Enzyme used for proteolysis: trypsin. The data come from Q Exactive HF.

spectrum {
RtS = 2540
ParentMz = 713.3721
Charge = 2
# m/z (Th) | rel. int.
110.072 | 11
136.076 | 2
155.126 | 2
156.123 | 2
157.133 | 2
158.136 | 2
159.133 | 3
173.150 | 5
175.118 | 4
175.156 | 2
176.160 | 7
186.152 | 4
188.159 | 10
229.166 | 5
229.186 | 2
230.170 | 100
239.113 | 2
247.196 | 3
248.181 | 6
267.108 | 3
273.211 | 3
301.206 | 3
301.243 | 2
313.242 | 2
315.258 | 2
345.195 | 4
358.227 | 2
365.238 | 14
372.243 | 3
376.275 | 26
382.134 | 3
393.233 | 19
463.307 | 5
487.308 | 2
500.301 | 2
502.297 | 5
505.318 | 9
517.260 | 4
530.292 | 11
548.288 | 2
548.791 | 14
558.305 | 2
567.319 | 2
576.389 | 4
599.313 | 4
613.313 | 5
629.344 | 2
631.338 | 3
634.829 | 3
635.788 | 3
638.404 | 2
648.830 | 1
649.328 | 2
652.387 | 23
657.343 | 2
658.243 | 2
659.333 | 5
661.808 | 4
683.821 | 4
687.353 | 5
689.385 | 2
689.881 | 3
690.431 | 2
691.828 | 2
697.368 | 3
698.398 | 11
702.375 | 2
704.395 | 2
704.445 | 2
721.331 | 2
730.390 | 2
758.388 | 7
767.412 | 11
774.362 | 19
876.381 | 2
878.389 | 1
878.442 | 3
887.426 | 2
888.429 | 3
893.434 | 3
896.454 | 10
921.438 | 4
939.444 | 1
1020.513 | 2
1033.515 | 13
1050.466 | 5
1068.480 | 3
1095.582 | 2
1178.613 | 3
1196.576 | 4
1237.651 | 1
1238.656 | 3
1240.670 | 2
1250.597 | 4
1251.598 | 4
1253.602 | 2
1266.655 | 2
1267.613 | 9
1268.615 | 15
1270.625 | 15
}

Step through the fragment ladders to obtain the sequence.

Taking the precursor at m/z 713.3721 with its charge of 2+, we get a neutral mass of 1424.730 Da.

y-ion series, C-terminus onward, starting at 19.018 (water plus a proton):
y1 376.275: +357.257 = K(+229.16)
y2 505.318: +129.043 = E
y3 652.387: +147.069 = F
y4 767.412: +115.025 = D
y5 896.454: +129.042 = E
y6 1033.515: +137.061 = H
Final y -> MH+: 392.22 = Y with the terminal +229.16

b-ion series, N-terminus onward, starting at 1.007 (a proton):
b1 393.233: +392.226 = Y with the terminal +229.16
b2 530.292: +137.059 = H
b3 659.333: +129.041 = E
b4 774.362: +115.029 = D
b6 1050.466: +276.104 = a mass that would fit E + F
From the last b ion up to MH+ less water: 357.26 = K(+229.16)

matched_peptide = [+229.1629]-YHEDFEK[+229.1629]; calculated_mass = 1424.734 Da.

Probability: 0.99
Annotated peaks:
immonium H 110.072
immonium Y 136.076
cleaved tag 230.170
a_1+ 365.238
y_1+ 376.275
HED internal 382.134
b_1+ 393.233
y_2-H2O+ 487.308
a_2+ 502.297
y_2+ 505.318
y_6++ 517.260
b_2+ 530.292
a_3+ 631.338
y_3+ 652.387
b_3+ 659.333
y_4+ 767.412
b_4+ 774.362
y_5-H2O+ 878.442
y_5+ 896.454
y_6+ 1033.515
b_6+ 1050.466
Likely interfering peptide: [+229.1629]-QAEEAEEQSNTNLSK[+229.1629] (3+, m/z 712.70): y_2+ 463.307, b_3+ 558.305, y_3+ 576.389, b_4+ 687.353, y_4+ 690.431, b_5+ 758.388, b_6+ 887.426